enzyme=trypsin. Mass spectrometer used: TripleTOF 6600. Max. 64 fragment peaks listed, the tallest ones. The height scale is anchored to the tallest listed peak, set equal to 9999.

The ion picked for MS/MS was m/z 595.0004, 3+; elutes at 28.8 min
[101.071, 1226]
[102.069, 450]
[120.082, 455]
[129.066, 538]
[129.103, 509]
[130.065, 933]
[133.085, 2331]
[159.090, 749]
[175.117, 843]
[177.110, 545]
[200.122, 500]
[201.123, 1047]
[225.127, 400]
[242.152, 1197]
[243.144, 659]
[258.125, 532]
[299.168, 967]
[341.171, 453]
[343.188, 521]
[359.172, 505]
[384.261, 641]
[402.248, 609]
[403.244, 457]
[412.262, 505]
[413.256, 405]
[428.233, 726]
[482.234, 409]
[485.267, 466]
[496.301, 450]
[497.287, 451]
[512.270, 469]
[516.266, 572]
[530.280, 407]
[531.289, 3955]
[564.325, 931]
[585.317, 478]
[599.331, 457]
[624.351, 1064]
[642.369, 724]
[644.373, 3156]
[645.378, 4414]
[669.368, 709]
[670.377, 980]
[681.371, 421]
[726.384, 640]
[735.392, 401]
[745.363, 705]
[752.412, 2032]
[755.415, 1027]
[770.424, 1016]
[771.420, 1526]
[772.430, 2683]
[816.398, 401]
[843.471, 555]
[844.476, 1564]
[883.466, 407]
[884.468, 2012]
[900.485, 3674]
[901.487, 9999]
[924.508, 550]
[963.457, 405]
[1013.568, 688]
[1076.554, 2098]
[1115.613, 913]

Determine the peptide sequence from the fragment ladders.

The precursor appears at m/z 595.0004 with charge 3+; its neutral mass is 1781.979 Da.

Take water plus a proton (19.018) as the start and read the y series from the C-terminus:
y1 175.117: +156.099 = R
y3 402.248: +227.131 = a gap that may be A + R, or L/I + N, or Q + V (this step gives no order)
y4 531.289: +129.041 = E
y5 644.373: +113.084 = L/I
y6 772.430: +128.057 = Q
y7 843.471: +71.041 = A
y8 900.485: +57.014 = G
y9 1013.568: +113.083 = L/I
Last y -> MH+ (whole peptide): 769.42 = a gap, not read here

b series, N-terminal residue first, counted from a proton (1.007):
b2 242.152: +241.145 = a gap that may be L/I + Q (this step gives no order)
b3 299.168: +57.016 = G
b4 412.262: +113.094 = L/I
b6 669.368: +257.106 = a gap that may be A + W, or E + Q (this step gives no order)
b7 770.424: +101.056 = T

Putting the steps together: (241.145 Da)GL(257.106 Da)TLGAQLE(227.131 Da)R. This is not a full sequence. Any L could be I.

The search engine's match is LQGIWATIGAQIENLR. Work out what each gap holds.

- LQ: calculated 241.143, observed 241.145
- WA: calculated 257.116, observed 257.106
- NL: calculated 227.127, observed 227.131
Peptide mass: 1781.979 Da (calculated).

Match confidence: almost certain
Assignments:
immonium Q: 101.071
immonium W: 159.090
y1: 175.117
b2-NH3: 225.127
b2: 242.152
b3: 299.168
internal WAT: 359.172
a4: 384.261
y3: 402.248
b4: 412.262
y4: 531.289
y5: 644.373
b6: 669.368
b7-H2O: 752.412
y6-NH3: 755.415
b7: 770.424
y14^2: 771.420
y6: 772.430
y7: 843.471
y8-NH3: 883.466
y8: 900.485
y9: 1013.568